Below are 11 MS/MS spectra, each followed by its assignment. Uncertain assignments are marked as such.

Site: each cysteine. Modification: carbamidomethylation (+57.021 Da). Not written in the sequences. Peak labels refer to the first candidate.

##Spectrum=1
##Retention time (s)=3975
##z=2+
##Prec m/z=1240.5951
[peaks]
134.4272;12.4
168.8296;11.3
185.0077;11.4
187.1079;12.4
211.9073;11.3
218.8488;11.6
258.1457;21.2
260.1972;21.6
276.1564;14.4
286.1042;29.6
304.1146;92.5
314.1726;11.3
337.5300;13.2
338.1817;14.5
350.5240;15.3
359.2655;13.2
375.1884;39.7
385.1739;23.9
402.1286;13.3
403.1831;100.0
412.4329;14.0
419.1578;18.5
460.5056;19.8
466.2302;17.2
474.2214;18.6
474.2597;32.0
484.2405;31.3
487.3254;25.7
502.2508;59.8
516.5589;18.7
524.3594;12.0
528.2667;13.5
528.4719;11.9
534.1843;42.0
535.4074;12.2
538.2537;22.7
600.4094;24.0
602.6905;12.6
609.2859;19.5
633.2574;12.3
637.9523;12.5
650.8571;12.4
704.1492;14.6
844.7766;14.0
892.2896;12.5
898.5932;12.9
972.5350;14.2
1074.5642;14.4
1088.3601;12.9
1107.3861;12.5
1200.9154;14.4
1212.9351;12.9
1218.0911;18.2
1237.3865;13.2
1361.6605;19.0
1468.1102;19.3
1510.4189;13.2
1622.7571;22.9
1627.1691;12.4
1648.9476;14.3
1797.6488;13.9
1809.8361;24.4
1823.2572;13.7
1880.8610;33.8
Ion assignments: 260.1972 y2 +LK | 359.2655 y3 +V | 487.3254 y4 +Q | 600.4094 y5 +I | 972.5350 y8 +EEN | 1622.7571 y14 | 304.1146 b3 +TSD | 403.1831 b4 +V | 502.2508 b5 +V | 286.1042 b3-H2O | 385.1739 b4-H2O | 484.2405 b5-H2O | 375.1884 a4 | 474.2597 a5 | 314.1726 DVV internal
Peptide call: TSDVVVAGEFDQ[Deamidated]GSDEENIQVLK (likely, 65%) / TSDVVVAGEFDQGSDEENIQVLK via the M+1 peak (unlikely, 15%) / TSDVVVAGEFDQGSDEEN[Deamidated]IQVLK (unlikely, 5%)

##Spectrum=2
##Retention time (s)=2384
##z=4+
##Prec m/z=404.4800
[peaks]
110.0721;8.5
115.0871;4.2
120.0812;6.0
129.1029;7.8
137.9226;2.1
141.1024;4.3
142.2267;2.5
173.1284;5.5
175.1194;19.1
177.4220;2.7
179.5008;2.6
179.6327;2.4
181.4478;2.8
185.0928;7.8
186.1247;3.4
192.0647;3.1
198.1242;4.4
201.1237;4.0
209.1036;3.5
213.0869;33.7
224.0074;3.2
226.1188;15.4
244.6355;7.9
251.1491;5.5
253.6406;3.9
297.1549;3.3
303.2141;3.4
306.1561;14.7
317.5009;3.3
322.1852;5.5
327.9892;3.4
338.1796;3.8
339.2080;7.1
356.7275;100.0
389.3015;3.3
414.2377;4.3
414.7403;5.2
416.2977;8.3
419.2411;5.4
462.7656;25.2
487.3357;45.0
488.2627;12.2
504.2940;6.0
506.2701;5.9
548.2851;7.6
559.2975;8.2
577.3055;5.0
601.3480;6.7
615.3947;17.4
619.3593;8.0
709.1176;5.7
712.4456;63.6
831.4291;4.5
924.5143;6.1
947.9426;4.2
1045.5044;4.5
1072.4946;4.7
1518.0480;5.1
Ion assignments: 175.1194 y1 +R | 303.2141 y2 +K | 416.2977 y3 +L | 487.3357 y4 +A | 615.3947 y5 +Q | 712.4456 y6 +P | 356.7275 y6++ | 414.2377 y7++ +D | 924.5143 y8 +P | 462.7656 y8++ | 619.3593 y11++ +LSL | 577.3055 b6 | 559.2975 b6-H2O | 141.1024 a2 | 173.1284 LS-CO internal | 185.0928 PD-CO internal | 198.1242 PQ-CO internal | 201.1237 LS internal | 209.1036 AH internal | 213.0869 PD internal | 226.1188 PQ internal | 251.1491 HL internal | 297.1549 PQA internal | 306.1561 PAH internal | 322.1852 AHL internal | 338.1796 HLS internal | 419.2411 PAHL internal | 506.2701 PAHLS internal | 110.0721 imm H | 414.7403 y7++ 13C
Peptide call: APAHLSLPDPQALKR via the M+1 peak (probable, 90%)
Chemical formula: C72H120N22O20

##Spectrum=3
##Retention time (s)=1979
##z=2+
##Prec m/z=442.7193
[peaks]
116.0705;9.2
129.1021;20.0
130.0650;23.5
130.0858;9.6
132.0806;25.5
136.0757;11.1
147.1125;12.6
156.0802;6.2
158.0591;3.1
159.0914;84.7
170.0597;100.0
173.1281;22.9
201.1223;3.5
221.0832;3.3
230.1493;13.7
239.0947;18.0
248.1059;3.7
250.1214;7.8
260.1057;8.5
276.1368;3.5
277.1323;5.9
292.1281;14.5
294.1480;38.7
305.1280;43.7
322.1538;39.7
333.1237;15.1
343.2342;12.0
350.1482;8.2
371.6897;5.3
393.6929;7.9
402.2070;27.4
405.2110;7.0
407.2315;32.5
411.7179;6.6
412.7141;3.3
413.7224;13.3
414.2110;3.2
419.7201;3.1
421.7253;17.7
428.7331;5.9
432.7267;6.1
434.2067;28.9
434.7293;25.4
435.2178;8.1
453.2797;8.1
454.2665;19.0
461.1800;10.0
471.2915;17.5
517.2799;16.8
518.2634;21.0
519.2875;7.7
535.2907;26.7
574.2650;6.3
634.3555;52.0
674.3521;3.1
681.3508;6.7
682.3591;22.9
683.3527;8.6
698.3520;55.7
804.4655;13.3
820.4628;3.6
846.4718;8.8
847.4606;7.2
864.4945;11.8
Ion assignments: 147.1125 y1 +K | 294.1480 y2 +M[Oxidation] | 407.2315 y3 +I | 535.2907 y4 +Q | 698.3520 y5 +Y | 350.1482 b2 +WY | 129.1021 y1-H2O | 130.0858 y1-NH3 | 230.1493 y2-CH4SO | 276.1368 y2-H2O | 343.2342 y3-CH4SO | 471.2915 y4-CH4SO | 517.2799 y4-H2O | 518.2634 y4-NH3 | 634.3555 y5-CH4SO | 461.1800 b3-NH3 | 574.2650 b4-NH3 | 322.1538 a2 | 434.2067 precursor-NH3++ | 405.2110 YQI internal | 136.0757 imm Y | 159.0914 imm W
Peptide call: WYQIM[Oxidation]K (confident, 99%)
Chemical formula: C42H61N9O10S

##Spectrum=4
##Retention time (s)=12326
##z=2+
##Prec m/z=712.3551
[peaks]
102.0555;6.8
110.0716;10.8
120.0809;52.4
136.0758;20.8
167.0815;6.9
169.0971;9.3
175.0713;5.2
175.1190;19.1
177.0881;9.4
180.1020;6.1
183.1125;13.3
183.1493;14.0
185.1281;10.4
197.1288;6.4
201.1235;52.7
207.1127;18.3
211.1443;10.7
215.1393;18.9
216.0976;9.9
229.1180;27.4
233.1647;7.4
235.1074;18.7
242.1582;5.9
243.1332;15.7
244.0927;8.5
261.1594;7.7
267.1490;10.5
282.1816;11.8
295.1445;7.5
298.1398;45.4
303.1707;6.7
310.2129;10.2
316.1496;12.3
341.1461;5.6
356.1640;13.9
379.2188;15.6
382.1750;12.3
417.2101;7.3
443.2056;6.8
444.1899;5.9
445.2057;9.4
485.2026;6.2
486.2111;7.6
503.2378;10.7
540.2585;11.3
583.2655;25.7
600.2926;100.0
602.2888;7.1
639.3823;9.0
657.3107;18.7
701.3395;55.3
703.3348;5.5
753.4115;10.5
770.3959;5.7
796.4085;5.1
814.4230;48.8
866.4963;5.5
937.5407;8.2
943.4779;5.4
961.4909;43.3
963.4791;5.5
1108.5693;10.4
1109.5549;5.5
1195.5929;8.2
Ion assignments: 175.1190 y1 +R | 503.2378 y4 +PCA | 600.2926 y5 +P | 701.3395 y6 +T | 814.4230 y7 +L | 961.4909 y8 +F | 1108.5693 y9 +F | 1195.5929 y10 +S | 229.1180 b2 +N[Deamidated]L | 316.1496 b3 +S | 486.2111 y4-NH3 | 583.2655 y5-NH3 | 796.4085 y7-H2O | 943.4779 y8-H2O | 298.1398 b3-H2O | 445.2057 b4-H2O | 201.1235 a2 | 197.1288 LT-H2O internal | 207.1127 SF-CO internal | 215.1393 LT internal | 233.1647 FL-CO internal | 235.1074 SF internal | 261.1594 FL internal | 267.1490 FF-CO internal | 295.1445 FF internal | 382.1750 SFF internal | 120.0809 imm F
Peptide call: N[Deamidated]LSFFLTPPCAR (confident, 99%)
Chemical formula: C65H98N16O18S

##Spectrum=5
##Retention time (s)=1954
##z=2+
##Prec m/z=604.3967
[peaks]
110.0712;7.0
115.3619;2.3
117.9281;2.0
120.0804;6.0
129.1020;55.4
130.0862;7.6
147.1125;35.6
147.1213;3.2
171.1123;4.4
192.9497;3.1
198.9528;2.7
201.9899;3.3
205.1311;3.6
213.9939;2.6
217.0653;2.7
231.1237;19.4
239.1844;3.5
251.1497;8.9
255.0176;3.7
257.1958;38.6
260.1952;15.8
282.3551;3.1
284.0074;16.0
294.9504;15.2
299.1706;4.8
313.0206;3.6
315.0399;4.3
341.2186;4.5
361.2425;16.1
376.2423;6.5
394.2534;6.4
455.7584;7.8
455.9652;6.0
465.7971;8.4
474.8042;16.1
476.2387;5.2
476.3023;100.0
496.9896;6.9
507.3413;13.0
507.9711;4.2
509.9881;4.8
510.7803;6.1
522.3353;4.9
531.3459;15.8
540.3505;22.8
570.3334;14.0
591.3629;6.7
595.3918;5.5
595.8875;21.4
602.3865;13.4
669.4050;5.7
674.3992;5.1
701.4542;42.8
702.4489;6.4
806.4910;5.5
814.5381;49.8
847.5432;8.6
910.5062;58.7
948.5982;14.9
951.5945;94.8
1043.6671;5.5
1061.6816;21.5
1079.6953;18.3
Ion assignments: 147.1125 y1 +K | 260.1952 y2 +I | 361.2425 y3 +T | 602.3865 y5 +QI | 701.4542 y6 +V | 814.5381 y7 +L | 951.5945 y8 +H | 476.3023 y8++ | 1079.6953 y9 +K | 540.3505 y9++ | 257.1958 b2 +KK | 394.2534 b3 +H | 507.3413 b4 +L | 847.5432 b7 +VQI | 948.5982 b8 +T | 474.8042 b8++ | 1061.6816 b9 +I | 531.3459 b9++ | 129.1020 y1-H2O | 130.0862 y1-NH3 | 239.1844 b2-H2O | 376.2423 b3-H2O | 465.7971 b8-H2O++ | 1043.6671 b9-H2O | 522.3353 b9-H2O++ | 595.3918 precursor-H2O++ | 595.8875 precursor-NH3++ | 251.1497 HL internal | 341.2186 LVQ internal | 110.0712 imm H
Peptide call: KKHLVQITIK (confident, 99%)
Chemical formula: C56H102N16O13

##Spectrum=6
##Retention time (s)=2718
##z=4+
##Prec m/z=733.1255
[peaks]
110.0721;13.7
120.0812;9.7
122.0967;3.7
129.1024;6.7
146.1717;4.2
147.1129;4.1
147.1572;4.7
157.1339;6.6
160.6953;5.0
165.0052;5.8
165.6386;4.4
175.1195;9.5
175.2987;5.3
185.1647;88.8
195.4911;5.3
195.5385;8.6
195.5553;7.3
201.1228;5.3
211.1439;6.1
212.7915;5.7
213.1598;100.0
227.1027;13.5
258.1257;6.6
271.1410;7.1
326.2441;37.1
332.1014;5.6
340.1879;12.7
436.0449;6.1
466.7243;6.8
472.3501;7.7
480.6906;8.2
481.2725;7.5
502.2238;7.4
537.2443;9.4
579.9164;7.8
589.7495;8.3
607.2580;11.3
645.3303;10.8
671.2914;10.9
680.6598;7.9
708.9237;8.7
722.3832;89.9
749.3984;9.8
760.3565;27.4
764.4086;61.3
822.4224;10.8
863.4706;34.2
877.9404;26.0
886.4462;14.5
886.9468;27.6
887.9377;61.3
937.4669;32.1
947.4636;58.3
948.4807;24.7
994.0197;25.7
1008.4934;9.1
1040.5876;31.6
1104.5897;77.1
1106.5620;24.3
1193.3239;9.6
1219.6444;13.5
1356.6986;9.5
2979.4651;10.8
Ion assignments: 175.1195 y1 +R | 764.4086 y6 | 863.4706 y7 +V | 1106.5620 y9 +QD | 1219.6444 y10 +L | 1356.6986 y11 +H | 886.4462 y15++ | 213.1598 b2 +VI | 947.4636 b10 | 877.9404 y15-NH3++ | 185.1647 a2 | 340.1879 PLE internal | 110.0721 imm H | 886.9468 y15++ 13C
Peptide call: VIQPHGGGSNPLEGTQHLQDVPYVMVR via the M+1 peak (probable, 90%)
Chemical formula: C128H202N38O39S

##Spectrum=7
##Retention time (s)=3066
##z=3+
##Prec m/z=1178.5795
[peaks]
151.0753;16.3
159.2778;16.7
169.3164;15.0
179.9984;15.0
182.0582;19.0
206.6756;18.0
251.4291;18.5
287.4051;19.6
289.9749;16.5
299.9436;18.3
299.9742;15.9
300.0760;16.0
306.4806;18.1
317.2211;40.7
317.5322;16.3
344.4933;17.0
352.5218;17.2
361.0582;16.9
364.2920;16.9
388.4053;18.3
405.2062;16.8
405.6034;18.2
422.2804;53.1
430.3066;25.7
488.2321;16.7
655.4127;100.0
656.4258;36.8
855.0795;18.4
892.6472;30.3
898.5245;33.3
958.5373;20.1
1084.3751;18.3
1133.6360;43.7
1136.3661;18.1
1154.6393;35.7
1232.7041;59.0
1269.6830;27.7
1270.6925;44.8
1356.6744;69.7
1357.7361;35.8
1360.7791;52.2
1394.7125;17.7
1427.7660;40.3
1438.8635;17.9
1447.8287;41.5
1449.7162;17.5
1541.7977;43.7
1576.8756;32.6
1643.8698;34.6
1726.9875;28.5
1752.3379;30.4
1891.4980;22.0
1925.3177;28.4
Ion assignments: 317.2211 y3 +GLK | 430.3066 y4 +L | 655.4127 y6 +PQ | 898.5245 y8 +NE | 1154.6393 y10 +QQ | 1356.6744 y12 +SD | 1541.7977 y14 +NA | 422.2804 b4
Peptide call: KPPVPLDWAEVQSQGEETNASDQQNEPQLGLK via the M+1 peak (possible, 55%) / anything else (possible, 45%)

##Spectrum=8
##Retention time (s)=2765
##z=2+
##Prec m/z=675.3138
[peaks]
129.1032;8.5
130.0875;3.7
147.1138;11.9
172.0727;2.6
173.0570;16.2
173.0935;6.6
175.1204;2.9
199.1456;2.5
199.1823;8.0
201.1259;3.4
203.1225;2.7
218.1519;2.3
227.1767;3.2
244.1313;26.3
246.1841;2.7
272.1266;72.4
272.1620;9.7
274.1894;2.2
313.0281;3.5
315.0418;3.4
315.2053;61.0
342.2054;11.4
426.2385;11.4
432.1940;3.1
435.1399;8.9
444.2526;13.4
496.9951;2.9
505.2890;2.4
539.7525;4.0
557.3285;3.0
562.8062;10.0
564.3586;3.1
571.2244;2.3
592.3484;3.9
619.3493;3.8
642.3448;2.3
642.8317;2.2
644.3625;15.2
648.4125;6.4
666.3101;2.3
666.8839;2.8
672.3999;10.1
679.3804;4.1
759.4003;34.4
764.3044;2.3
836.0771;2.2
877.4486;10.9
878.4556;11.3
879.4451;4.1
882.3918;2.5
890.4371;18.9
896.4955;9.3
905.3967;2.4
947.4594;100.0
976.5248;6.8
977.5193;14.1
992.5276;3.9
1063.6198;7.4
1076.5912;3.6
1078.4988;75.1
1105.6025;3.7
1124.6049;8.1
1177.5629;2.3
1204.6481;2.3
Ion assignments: 147.1138 y1 +K | 218.1519 y2 +A | 315.2053 y3 +P | 444.2526 y4 +E | 557.3285 y5 +I | 644.3625 y6 +S | 759.4003 y7 +N[Deamidated] | 890.4371 y8 +M | 947.4594 y9 +G | 1078.4988 y10 +M | 539.7525 y10++ | 1177.5629 y11 +V | 173.0570 b2 +DG | 272.1266 b3 +V | 129.1032 y1-H2O | 130.0875 y1-NH3 | 201.1259 y2-NH3 | 426.2385 y4-H2O | 244.1313 a3 | 666.3101 precursor-H2O++ | 435.1399 MGMN[Deamidated] internal
Peptide call: DGVMGMN[Deamidated]SIEPAK (confident, 99%)
Chemical formula: C55H92N14O21S2

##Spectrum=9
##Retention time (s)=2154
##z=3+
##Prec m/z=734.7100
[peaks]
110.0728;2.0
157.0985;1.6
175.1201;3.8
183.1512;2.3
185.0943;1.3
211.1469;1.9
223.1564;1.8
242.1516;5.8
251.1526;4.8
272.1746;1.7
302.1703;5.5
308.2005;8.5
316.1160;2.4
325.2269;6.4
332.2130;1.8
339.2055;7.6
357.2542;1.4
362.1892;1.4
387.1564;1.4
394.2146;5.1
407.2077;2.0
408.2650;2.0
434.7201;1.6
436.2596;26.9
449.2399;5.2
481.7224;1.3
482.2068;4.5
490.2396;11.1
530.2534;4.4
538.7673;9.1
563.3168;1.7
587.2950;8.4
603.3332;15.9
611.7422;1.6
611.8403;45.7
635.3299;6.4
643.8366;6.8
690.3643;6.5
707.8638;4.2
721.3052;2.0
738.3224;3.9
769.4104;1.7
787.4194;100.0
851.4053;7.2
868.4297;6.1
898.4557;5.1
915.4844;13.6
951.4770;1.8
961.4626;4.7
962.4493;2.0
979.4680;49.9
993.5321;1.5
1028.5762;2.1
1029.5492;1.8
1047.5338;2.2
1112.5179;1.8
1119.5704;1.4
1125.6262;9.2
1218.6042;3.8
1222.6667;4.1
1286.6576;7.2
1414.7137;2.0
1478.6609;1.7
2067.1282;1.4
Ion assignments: 175.1201 y1 +R | 407.2077 y3 +MT | 603.3332 y5 +PV | 302.1703 y5++ | 690.3643 y6 +S | 787.4194 y7 +P | 394.2146 y7++ | 915.4844 y8 +Q | 1028.5762 y9 +L | 1125.6262 y10 +P | 563.3168 y10++ | 1222.6667 y11 +P | 611.8403 y11++ | 242.1516 b2 +LQ | 635.3299 b5 +QQH | 851.4053 b7 +SE | 979.4680 b8 +Q | 490.2396 b8++ | 538.7673 b9++ +P | 587.2950 b10++ +P | 1286.6576 b11 +L | 643.8366 b11++ | 1414.7137 b12 +Q | 707.8638 b12++ | 769.4104 y7-H2O | 898.4557 y8-NH3 | 449.2399 y8-H2O++ | 961.4626 b8-H2O | 962.4493 b8-NH3 | 481.7224 b8-NH3++ | 530.2534 b9-NH3++ | 951.4770 a8 | 157.0985 PS-CO internal | 183.1512 PL-CO internal | 185.0943 PS internal | 211.1469 PL internal | 308.2005 PPL internal | 339.2055 PLQ internal | 436.2596 QPPL internal | 482.2068 QHSE internal | 110.0728 imm H
Peptide call: LQQQHSEQPPLQPSPVMTR via the M+1 peak (probable, 90%)
Chemical formula: C94H153N29O30S

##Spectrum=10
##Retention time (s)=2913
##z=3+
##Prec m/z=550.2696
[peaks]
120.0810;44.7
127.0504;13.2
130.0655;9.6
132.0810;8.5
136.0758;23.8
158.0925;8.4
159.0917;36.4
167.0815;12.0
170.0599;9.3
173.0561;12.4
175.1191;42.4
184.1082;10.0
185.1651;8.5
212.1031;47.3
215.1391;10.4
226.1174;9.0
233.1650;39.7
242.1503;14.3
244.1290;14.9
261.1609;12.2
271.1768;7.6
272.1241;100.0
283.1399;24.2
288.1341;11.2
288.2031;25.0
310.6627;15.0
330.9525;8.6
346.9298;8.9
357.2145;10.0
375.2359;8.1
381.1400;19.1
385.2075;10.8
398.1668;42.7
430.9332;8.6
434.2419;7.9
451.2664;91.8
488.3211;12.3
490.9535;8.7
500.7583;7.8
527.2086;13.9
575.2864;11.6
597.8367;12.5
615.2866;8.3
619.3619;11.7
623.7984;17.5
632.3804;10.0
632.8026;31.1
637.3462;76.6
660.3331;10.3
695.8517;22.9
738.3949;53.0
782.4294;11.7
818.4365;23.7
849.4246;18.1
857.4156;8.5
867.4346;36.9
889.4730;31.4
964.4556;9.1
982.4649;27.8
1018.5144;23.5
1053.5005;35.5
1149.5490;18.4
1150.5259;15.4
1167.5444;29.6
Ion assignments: 175.1191 y1 +R | 288.2031 y2 +L | 451.2664 y3 +Y | 637.3462 y4 +W | 738.3949 y5 +T | 867.4346 y6 +E | 982.4649 y7 +D | 1053.5005 y8 +A | 1167.5444 y9 +N | 632.8026 y10++ +P | 173.0561 b2 +GD | 272.1241 b3 +V | 385.2075 b4 +L | 158.0925 y1-NH3 | 271.1768 y2-NH3 | 434.2419 y3-NH3 | 310.6627 y4-NH3++ | 849.4246 y6-H2O | 964.4556 y7-H2O | 1150.5259 y9-NH3 | 623.7984 y10-H2O++ | 244.1290 a3 | 357.2145 a4 | 184.1082 PN-CO internal | 212.1031 PN internal | 283.1399 PNA internal | 288.1341 TW internal | 398.1668 PNAD internal | 527.2086 PNADE internal | 136.0758 imm Y | 159.0917 imm W
Peptide call: GDVLPNADETWYLR (confident, 99%)
Chemical formula: C74H109N19O24

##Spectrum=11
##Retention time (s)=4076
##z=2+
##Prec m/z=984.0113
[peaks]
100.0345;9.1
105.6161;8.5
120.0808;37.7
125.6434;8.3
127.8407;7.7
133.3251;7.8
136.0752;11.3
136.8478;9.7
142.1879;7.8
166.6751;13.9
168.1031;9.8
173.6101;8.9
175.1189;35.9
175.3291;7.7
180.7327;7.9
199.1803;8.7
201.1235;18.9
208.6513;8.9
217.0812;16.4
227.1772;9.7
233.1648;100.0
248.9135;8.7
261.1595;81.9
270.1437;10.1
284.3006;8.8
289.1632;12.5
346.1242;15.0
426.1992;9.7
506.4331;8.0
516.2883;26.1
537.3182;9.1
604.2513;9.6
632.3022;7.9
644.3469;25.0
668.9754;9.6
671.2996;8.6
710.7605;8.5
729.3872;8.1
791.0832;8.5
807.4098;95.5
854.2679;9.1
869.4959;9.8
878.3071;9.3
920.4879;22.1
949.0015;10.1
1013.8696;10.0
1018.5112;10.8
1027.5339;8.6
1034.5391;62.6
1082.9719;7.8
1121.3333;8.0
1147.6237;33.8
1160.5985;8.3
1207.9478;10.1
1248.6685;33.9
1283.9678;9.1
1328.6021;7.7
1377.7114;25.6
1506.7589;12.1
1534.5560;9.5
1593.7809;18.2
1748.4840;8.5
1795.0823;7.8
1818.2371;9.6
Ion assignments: 175.1189 y1 +R | 289.1632 y2 +N | 516.2883 y4 +NL | 644.3469 y5 +Q | 807.4098 y6 +Y | 920.4879 y7 +I | 1034.5391 y8 +N | 1147.6237 y9 +L | 1248.6685 y10 +T | 1377.7114 y11 +E | 1506.7589 y12 +E | 1593.7809 y13 +S | 261.1595 b2 +FL | 233.1648 a2 | 199.1803 LL-CO internal | 201.1235 LS internal | 217.0812 SE internal | 227.1772 LL internal | 346.1242 SEE internal | 120.0808 imm F | 136.0752 imm Y
Peptide call: FLLSEETLNIYQNLNR (confident, 99%)
Chemical formula: C88H139N23O28

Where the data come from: Sample: Homo sapiens. Proteins were cut into peptides with trypsin. Peptides were fragmented with HCD.